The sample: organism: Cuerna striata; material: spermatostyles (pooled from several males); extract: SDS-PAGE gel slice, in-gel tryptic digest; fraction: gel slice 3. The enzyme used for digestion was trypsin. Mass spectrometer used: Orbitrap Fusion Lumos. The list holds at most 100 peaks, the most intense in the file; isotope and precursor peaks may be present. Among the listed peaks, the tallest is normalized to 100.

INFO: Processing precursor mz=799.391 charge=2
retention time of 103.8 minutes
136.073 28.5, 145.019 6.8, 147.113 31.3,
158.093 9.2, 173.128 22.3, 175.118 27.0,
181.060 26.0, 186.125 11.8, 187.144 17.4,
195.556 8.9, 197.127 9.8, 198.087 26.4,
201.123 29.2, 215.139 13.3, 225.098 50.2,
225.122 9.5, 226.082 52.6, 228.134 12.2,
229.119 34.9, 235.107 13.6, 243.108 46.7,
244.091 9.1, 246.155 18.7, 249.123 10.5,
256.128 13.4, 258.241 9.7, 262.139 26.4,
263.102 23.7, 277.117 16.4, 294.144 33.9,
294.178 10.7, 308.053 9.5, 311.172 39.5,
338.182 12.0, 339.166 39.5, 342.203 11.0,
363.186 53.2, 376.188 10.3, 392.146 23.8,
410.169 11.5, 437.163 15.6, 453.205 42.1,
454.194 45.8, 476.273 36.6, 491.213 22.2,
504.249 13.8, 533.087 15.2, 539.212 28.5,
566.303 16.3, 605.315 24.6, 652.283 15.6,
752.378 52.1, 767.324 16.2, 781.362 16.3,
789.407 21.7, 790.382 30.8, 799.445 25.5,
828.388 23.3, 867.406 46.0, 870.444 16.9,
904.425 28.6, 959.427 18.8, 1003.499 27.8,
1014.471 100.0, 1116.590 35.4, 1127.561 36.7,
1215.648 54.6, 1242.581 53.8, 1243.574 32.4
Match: QNIDIFDFELTDK 0.99
Chemical formula: C72H108N16O25 | Monoisotopic mass: 1596.7672 Da | Explained intensity: 63% | Cleavages seen: 11 of 12 | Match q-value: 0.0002
What each peak is:
* 147.113 = y1
* 187.144 = internal LT-CO
* 197.127 = internal LT-H2O
* 201.123 = internal ID-CO
* 215.139 = internal LT
* 225.098 = b2-H2O
* 226.082 = b2-NH3
* 229.119 = internal ID
* 235.107 = internal FD-CO
* 243.108 = b2
* 249.123 = internal FE-CO
* 262.139 = y2
* 263.102 = internal FD
* 277.117 = internal FE
* 338.182 = b3-H2O
* 339.166 = b3-NH3
* 342.203 = internal IDI
* 363.186 = y3
* 376.188 = internal DIF
* 392.146 = internal DFE
* 410.169 = internal FDF
* 453.205 = b4-H2O
* 454.194 = b4-NH3
* 476.273 = y4
* 491.213 = internal DIFD
* 539.212 = internal FDFE
* 566.303 = b5-H2O
* 605.315 = y5
* 752.378 = y6
* 790.382 = precursor-H2O^2
* 828.388 = b7-H2O
* 867.406 = y7
* 1014.471 = y8
* 1127.561 = y9
* 1242.581 = y10
* 1243.574 = y10+i
Likely co-fragmented peptide: GLGGVVLVDLSLDDAR [z=2] - y1 175.118, b3 228.134, y2 246.155, y7 789.407, y9 1003.499, y10 1116.590, y11 1215.648